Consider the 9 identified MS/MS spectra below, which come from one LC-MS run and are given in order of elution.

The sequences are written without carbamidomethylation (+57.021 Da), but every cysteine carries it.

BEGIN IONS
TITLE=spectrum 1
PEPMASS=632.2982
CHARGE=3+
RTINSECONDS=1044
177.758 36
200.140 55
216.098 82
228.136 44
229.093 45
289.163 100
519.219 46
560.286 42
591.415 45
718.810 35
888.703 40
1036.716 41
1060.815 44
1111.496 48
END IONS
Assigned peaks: y2 289.163, y4 519.219, y9 1111.496, b2 216.098
Possible peptides:
#1 NTNINNINNNHIDDNR | 0.90
PTMs: none
Calculated monoisotopic mass: 1893.8678 Da
Matched intensity: 39%
Cleavages seen: 4 of 15

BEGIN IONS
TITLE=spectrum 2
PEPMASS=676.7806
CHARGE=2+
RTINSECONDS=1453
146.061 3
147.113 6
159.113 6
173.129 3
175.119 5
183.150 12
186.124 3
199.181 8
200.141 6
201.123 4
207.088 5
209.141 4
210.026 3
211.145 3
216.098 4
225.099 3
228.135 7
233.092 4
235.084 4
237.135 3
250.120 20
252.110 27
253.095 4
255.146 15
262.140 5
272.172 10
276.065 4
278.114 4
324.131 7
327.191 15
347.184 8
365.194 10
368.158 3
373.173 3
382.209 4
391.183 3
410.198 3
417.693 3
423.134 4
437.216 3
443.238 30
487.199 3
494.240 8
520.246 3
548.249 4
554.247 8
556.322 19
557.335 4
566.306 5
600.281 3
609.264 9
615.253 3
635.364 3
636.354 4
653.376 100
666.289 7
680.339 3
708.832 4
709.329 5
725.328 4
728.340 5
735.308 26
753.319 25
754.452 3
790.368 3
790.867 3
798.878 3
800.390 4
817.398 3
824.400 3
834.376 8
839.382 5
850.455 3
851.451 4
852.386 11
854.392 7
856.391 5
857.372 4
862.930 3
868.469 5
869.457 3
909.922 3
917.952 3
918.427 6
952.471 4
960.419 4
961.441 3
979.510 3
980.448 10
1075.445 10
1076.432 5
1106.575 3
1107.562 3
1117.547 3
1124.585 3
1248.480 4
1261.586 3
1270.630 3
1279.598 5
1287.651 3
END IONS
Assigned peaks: y1 147.113, y2 262.140, y3 391.183, y4 554.247, y6 800.390, y7 960.419, y8 1075.445, b2 278.114, y3-H2O 373.173, a2 250.120
Possible peptides:
#1 NYDCFVYEDK | 0.90
PTMs: only the fixed ones
Calculated monoisotopic mass: 1351.5391 Da
Matched intensity: 10%
Cleavages seen: 7 of 9

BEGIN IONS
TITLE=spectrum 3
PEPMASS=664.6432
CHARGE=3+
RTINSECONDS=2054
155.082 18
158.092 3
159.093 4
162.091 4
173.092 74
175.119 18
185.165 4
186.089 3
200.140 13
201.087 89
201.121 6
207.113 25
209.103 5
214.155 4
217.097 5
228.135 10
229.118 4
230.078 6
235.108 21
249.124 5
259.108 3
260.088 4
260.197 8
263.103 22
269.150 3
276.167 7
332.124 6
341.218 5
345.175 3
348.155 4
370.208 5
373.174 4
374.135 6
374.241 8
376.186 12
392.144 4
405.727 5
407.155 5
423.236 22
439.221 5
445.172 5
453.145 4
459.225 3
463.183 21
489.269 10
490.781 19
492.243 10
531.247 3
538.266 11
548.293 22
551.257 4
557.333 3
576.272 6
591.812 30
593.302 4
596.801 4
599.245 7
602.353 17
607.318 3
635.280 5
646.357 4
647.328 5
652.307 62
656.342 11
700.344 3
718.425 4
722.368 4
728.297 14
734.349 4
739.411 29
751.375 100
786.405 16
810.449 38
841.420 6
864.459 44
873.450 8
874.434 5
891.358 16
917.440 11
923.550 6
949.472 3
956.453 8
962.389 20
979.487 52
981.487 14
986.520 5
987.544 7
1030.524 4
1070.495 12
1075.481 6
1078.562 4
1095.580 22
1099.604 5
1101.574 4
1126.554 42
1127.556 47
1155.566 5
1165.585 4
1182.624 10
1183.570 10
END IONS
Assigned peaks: y3 439.221, y4 599.245, y5 728.297, y6 891.358, y7 962.389, y8 1075.481, b5 557.333, b7 786.405, b8 917.440, b8^2 459.225, b9 1030.524, b10 1101.574
Possible peptides:
#1 KDSLLNDMLAYECYEK | 0.90
PTMs: only the fixed ones
Calculated monoisotopic mass: 1990.9016 Da
Matched intensity: 8%
Cleavages seen: 8 of 15

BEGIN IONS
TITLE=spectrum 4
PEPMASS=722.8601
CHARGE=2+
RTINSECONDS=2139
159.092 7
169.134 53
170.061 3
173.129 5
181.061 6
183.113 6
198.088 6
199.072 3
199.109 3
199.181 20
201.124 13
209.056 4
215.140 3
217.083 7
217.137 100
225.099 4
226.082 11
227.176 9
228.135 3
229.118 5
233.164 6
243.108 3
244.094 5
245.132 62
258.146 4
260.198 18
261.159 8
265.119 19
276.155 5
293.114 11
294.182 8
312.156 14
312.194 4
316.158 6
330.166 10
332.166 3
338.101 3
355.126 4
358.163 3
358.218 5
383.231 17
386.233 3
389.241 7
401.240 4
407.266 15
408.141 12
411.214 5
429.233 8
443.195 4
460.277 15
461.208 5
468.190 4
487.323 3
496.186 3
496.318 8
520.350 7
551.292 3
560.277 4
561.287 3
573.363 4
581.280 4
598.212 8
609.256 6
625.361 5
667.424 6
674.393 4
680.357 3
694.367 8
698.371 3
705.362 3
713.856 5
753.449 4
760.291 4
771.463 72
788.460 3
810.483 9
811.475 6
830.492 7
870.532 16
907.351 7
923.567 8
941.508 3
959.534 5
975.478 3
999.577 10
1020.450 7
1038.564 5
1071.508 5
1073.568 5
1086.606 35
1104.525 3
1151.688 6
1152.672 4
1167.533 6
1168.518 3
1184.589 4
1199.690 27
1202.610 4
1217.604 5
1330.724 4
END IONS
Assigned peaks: y2 260.198, y3 407.266, y4 520.350, y5 667.424, y7 959.534, y8 1073.568, y9 1202.610, b2 243.108, y7-H2O 941.508, b2-H2O 225.099, b2-NH3 226.082, b3-NH3 355.126, b4-H2O 468.190, b5-NH3 598.212, b6-H2O 760.291, b8-H2O 1020.450, parent-H2O^2 713.856
Possible peptides:
#1 QNENEYFLFIK | 0.90
PTMs: none
Calculated monoisotopic mass: 1443.7034 Da
Matched intensity: 12%
Cleavages seen: 7 of 10

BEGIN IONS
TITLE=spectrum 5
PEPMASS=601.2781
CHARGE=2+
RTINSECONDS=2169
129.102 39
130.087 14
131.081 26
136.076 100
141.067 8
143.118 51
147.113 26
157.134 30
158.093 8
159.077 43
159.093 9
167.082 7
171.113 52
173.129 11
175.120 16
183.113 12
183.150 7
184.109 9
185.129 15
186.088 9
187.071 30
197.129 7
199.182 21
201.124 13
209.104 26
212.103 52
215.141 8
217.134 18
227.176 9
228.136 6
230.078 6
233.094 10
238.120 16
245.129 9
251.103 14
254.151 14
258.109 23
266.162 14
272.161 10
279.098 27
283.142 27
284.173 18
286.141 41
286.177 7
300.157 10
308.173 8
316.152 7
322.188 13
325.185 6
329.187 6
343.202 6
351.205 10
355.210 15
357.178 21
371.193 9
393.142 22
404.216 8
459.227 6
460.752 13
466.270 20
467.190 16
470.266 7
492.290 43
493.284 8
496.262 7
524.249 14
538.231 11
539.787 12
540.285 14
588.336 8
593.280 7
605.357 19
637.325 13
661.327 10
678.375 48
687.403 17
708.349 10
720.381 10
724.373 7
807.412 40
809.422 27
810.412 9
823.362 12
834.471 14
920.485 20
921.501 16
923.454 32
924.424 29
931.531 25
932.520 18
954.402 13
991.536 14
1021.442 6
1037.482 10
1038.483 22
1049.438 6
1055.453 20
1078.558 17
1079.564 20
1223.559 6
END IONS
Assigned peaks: y1 175.120, y2 322.188, y4 492.290, y5 678.375, y6 809.422, y7 923.454, y8 1038.483, b2 279.098, b3 393.142, y1-NH3 158.093, a2 251.103, imm. Y 136.076, imm. W 159.093
Possible peptides:
#1 YDNMWGIFR | 0.99
PTMs: none
Calculated monoisotopic mass: 1200.5386 Da
Matched intensity: 22%
Cleavages seen: 7 of 8

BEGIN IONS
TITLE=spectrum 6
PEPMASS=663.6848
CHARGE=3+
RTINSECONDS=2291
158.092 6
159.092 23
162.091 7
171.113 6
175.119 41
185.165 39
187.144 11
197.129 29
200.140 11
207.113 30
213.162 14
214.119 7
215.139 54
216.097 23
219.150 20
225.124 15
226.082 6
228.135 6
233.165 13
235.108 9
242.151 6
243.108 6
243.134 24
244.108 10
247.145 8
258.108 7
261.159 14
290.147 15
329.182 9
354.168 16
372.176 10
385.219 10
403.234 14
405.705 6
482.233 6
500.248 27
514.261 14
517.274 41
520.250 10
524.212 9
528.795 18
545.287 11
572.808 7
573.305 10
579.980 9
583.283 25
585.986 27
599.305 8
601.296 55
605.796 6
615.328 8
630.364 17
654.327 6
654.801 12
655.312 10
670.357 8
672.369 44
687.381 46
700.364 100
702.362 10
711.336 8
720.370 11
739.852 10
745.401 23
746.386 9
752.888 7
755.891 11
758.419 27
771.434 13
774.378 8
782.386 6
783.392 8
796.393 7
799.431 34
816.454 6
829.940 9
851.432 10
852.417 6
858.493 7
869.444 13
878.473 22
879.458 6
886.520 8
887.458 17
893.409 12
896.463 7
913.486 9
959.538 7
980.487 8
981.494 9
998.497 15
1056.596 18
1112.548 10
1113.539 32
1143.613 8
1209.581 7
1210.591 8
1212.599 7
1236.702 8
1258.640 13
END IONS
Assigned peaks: y4 545.287, y6 745.401, y7 858.493, y8 959.538, y9 1056.596, y9^2 528.795, y10 1143.613, y11 1258.640, y13^2 752.888, b2 243.134, b3 372.176, y12-H2O^2 670.357, b2-H2O 225.124, b3-H2O 354.168, b10-H2O 1113.539, a2 215.139
Possible peptides:
#1 ELELFVDSPTISLHNFK | 0.99
PTMs: none
Calculated monoisotopic mass: 1988.0255 Da
Matched intensity: 18%
Cleavages seen: 10 of 16

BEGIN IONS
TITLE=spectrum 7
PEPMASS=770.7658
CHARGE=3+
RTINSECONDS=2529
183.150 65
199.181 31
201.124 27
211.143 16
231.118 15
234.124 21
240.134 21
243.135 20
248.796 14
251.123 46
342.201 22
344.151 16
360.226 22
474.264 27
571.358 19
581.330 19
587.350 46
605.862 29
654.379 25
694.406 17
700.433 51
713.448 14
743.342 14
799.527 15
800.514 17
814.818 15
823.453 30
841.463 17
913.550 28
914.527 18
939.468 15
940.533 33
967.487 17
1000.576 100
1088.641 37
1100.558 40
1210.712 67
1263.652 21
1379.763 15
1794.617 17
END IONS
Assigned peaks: y3 360.226, y4 474.264, y5 587.350, y6 700.433, y8 913.550, y9 1000.576, y11 1210.712, y11^2 605.862, b7 841.463, b8 940.533, b9 1100.558, b2-H2O 240.134, b5-H2O 581.330, b6-H2O 694.406, b7-H2O 823.453, int. PI-CO 183.150, int. IS 201.124, int. PI 211.143, int. LE 243.135, int. DIL 342.201
Possible peptides:
#1 EKDILLEVCPISNVLLNNVK | 0.90
PTMs: only the fixed ones
Calculated monoisotopic mass: 2309.2665 Da
Matched intensity: 63%
Cleavages seen: 9 of 19

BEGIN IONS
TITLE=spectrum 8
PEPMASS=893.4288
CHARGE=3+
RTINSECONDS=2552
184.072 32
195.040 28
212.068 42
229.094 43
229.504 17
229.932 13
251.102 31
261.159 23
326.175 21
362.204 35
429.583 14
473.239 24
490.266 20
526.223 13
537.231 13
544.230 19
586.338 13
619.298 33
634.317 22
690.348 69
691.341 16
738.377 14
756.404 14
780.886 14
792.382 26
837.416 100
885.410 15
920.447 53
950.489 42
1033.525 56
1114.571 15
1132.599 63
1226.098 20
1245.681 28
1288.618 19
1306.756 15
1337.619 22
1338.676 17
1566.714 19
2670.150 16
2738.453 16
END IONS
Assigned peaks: y2 261.159, y3 362.204, y4 490.266, y5 619.298, y6 690.348, y7 837.416, y8 950.489, b2 229.094, y4-NH3 473.239, b2-NH3 212.068, b5-NH3 537.231, int. PLD 326.175
Possible peptides:
#1 NNPLDFLKDTEYDYLFAEQTNK | 0.90
PTMs: none
Calculated monoisotopic mass: 2677.2548 Da
Matched intensity: 41%
Cleavages seen: 8 of 21

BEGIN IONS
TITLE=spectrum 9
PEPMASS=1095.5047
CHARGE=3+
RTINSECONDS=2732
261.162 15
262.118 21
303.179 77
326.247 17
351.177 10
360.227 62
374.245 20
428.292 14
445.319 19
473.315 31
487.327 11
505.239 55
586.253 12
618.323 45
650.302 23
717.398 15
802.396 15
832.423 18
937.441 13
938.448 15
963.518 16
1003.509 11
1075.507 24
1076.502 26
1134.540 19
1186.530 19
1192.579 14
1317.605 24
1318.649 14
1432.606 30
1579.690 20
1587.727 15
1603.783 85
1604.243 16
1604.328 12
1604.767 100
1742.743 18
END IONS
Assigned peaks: y2 303.179, y4 505.239, y5 618.323, y6 717.398, y7 832.423, y9 1075.507, y11 1317.605, y12 1432.606, y13 1579.690, y14 1742.743, b10 1134.540, y10-NH3 1186.530, y11-H2O^2 650.302, y9 M+1 1076.502
Possible peptides:
#1 NVNSYDLTNIFNFYFDNQNEDVISDQR | 0.90
PTMs: none
Calculated monoisotopic mass: 3283.4694 Da
Matched intensity: 42%
Cleavages seen: 11 of 26

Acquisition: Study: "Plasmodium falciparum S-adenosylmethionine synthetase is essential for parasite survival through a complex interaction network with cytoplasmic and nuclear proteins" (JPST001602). Biotin labelling (50 µM); streptavidin bead enrichment; SP3 tryptic digestion; nanoLC on HSS-T3 C18 with a 40-min gradient; Orbitrap Exploris 480 positive-mode DDA Top10; label-free quantification in MaxQuant; three technical replicates. Experimental condition: organism: Plasmodium falciparum; strain: NF54; extract: streptavidin pull-down of biotinylated proteins; method: nanoLC-MS/MS Orbitrap Exploris 480 DDA positive mode. Protease for the digest: trypsin. Fragmentation was carried out by HCD.